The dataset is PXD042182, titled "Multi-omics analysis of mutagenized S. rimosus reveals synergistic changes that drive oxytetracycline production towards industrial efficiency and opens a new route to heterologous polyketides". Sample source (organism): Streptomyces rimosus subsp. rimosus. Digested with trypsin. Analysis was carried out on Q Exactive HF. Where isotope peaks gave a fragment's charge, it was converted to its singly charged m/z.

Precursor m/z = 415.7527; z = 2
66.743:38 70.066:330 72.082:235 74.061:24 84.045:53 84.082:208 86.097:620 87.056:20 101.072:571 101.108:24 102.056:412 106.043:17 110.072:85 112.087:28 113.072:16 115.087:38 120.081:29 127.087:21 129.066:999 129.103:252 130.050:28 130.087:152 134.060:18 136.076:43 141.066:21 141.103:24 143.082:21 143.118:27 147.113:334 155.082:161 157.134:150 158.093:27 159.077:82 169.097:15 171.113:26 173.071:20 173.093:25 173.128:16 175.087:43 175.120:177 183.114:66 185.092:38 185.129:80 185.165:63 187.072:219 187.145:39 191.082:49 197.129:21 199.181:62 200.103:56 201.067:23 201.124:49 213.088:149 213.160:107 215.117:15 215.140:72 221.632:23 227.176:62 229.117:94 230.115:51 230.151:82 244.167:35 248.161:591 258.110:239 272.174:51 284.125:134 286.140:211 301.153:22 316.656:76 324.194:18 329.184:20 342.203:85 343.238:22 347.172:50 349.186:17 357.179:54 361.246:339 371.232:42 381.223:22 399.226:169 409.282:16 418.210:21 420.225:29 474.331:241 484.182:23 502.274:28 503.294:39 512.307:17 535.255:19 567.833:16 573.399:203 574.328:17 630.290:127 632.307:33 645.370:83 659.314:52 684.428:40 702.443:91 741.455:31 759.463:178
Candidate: AGEVIITK
Probability: 99%
Other candidates: none found
Calculated monoisotopic mass: 829.4909 Da; Error: -0.1 ppm; Explained intensity: 72%; Backbone bonds with an ion: 7 of 7; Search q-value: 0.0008; Residues whose order the peaks leave open: none
Assigned peaks: 72.082: immonium V, 74.061: immonium T, 84.045: immonium E-H2O, 84.082: immonium K-NH3, 86.097: immonium L/I, 101.072: a2, 101.108: immonium K, 102.056: immonium E, 129.066: b2, 129.103: y1-H2O, 130.087: y1-NH3, 147.113: y1, 159.077: internal GE-CO, 185.165: internal VI-CO, 187.072: internal GE, 187.145: internal IT-CO, 197.129: internal IT-H2O, 199.181: internal II-CO, 201.124: internal EV-CO, 213.160: internal VI, 215.140: internal IT, 227.176: internal II, 229.117: internal EV, 230.115: a3, 230.151: y2-H2O, 248.161: y2, 258.110: b3, 286.140: internal GEV, 324.194: internal EVI-H2O, 329.184: a4, 342.203: internal EVI, 343.238: y3-H2O, 357.179: b4, 361.246: y3, 371.232: y7-H2O(2+), 399.226: internal GEVI, 474.331: y4, 573.399: y5, 684.428: y6-H2O, 702.443: y6, 741.455: y7-H2O, 759.463: y7